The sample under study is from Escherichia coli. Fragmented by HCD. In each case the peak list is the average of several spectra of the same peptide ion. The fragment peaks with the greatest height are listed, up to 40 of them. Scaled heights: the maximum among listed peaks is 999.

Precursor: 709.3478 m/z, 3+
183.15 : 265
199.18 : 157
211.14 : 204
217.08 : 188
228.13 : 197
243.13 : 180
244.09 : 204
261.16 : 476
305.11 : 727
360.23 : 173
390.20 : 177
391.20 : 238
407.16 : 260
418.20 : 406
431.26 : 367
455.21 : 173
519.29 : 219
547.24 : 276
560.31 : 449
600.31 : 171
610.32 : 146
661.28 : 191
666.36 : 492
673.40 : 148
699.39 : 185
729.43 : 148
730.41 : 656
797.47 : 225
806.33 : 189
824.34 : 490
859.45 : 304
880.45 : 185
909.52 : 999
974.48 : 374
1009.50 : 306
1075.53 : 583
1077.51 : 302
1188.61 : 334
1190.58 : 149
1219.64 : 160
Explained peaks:
261.16 → y_2
360.23 → y_3
431.26 → y_4
560.31 → y_5
673.40 → y_6
730.41 → y_7
859.45 → y_8
974.48 → y_9
1075.53 → y_10
1188.61 → y_11
390.20 → b_3
Candidate sequences:
* EFLENY(no)LLTDEGLEAVNK - 0.99
Modifications: nitrosylation on Y6
Elemental formula: C94H144N22O34
Calculated mass: 2125.0215 Da
Share of listed intensity explained: 33%
Cleavages seen: 11 of 17
From protein: Maltose/maltodextrin-binding periplasmic protein (malE, P0AEX9)
Location: 304-321
Species: Escherichia coli